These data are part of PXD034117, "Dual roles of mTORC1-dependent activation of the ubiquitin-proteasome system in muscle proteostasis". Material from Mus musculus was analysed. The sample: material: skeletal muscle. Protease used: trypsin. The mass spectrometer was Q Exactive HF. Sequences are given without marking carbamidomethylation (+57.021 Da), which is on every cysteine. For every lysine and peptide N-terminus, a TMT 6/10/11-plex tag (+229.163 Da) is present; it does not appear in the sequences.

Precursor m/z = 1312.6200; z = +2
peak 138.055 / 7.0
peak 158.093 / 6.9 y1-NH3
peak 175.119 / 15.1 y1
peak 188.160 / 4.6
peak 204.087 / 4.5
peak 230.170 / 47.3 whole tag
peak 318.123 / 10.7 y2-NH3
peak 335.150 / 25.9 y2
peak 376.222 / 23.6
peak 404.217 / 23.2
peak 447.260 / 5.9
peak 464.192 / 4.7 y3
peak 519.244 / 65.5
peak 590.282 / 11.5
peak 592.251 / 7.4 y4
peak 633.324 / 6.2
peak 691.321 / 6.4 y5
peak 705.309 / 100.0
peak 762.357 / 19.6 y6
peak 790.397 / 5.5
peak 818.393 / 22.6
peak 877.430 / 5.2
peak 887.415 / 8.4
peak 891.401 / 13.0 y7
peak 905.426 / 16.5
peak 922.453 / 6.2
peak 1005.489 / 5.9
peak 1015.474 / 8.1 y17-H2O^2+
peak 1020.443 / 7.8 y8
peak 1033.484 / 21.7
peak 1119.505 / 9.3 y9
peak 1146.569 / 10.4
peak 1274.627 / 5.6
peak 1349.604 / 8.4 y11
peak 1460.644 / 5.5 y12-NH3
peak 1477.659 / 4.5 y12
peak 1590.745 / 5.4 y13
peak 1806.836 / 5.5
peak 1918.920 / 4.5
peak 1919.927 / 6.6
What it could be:
- MESDLTQLQTEVEEAVQECR | highly likely, 90%
PTMs: only the fixed ones; Cleavages seen: 12 of 19; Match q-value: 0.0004; Protein's organism: Mus musculus; Order not fixed by the main ion series: M1-Q7, T10-E11